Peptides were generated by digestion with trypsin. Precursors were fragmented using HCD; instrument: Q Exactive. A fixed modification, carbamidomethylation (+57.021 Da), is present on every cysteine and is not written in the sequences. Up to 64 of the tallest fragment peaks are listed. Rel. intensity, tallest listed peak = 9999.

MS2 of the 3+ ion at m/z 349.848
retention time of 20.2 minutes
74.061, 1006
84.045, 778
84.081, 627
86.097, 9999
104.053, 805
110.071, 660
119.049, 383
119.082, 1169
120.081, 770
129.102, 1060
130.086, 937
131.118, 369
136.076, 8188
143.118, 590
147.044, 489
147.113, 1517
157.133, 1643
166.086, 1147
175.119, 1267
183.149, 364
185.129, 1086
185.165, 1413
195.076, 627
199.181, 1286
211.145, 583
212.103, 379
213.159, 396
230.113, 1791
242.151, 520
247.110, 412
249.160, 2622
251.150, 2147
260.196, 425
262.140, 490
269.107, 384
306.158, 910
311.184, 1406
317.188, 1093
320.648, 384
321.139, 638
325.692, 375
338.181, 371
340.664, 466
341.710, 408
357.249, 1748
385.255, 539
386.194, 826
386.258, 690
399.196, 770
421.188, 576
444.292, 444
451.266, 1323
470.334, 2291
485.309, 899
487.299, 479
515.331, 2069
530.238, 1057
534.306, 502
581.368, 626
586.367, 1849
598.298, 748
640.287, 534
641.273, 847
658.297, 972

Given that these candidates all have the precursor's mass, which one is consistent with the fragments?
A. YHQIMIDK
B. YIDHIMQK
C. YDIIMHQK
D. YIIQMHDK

Candidate D, YIIQMHDK.

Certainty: 0.99
Explained peaks:
- y1, 147.113
- y1++, 74.061
- y2, 262.140
- y3, 399.196
- y4, 530.238
- y5, 658.297
- y6++, 386.194
- y1-H2O, 129.102
- y1-NH3, 130.086
- y5-H2O, 640.287
- y5-NH3, 641.273
- y5-H2O++, 320.648
- y5-NH3++, 321.139
- a2, 249.160
- int. IQ, 242.151
- int. MH, 269.107
- Q-NH3 immonium, 84.045
- K-NH3 immonium, 84.081
- L/I immonium, 86.097
- M immonium, 104.053
- H immonium, 110.071
- Y immonium, 136.076